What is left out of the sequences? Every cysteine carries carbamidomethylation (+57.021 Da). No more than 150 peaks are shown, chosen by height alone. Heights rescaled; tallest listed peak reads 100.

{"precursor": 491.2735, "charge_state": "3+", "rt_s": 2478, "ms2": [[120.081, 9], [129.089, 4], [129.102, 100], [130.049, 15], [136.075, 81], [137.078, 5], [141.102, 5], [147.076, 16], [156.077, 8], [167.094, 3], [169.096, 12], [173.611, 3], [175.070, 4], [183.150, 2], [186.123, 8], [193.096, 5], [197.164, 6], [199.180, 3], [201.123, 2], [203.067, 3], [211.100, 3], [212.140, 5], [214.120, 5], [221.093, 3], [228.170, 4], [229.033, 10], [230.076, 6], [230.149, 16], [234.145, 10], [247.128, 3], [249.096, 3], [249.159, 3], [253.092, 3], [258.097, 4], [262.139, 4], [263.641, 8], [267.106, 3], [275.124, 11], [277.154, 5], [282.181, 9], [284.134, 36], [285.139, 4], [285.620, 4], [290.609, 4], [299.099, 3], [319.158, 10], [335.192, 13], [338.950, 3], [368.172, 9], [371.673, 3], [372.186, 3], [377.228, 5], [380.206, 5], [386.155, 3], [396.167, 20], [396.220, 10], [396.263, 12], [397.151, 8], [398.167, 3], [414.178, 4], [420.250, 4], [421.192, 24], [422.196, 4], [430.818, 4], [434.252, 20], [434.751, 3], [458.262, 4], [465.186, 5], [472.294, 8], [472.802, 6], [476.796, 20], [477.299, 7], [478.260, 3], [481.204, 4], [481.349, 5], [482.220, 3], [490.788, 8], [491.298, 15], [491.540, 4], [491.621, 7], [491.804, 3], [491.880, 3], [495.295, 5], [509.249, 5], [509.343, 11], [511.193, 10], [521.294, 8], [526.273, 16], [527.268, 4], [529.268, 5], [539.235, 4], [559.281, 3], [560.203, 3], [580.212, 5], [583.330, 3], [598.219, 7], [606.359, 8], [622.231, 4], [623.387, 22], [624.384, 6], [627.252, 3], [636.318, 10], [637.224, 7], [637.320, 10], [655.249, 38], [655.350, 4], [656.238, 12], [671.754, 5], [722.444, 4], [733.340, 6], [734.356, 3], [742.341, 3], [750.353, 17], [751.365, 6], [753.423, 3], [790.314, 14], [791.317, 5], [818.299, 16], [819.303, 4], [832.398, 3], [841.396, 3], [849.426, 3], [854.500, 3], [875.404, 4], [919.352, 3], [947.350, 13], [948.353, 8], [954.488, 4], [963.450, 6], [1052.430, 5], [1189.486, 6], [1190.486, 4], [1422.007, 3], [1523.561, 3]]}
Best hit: KVPAINVNDSVTKS
Estimated probability: 90%
Modified residues: none; Elemental formula: C63H110N18O22; Matched intensity: 12%; Backbone bonds with an ion: 9 of 13; Protein match: Adenosylhomocysteinase (AHCY, P23526); Residues: 174-187; Measured neutral mass: 1470.799 Da; Order not shown by the fragments: K1-V2, P3-A4, S10-V11, K13-S14
Fragment ions: 228.17 b2, 234.15 y2, 335.19 y3, 396.26 b4, 481.35 a5, 509.34 b5, 521.29 y5, 606.36 b6-NH3, 623.39 b6, 624.38 b6 M+1, 636.32 y6, 733.34 y7-NH3, 750.35 y7, 832.40 y8-NH3, 849.43 y8

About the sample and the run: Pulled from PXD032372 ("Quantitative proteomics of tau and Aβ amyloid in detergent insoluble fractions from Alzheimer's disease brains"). This one is from Homo sapiens. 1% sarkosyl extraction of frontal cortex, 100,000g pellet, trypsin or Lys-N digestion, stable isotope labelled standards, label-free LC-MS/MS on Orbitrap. Peptides were generated by digestion with Lys-N. Spectra from Orbitrap Eclipse, fragmentation method HCD.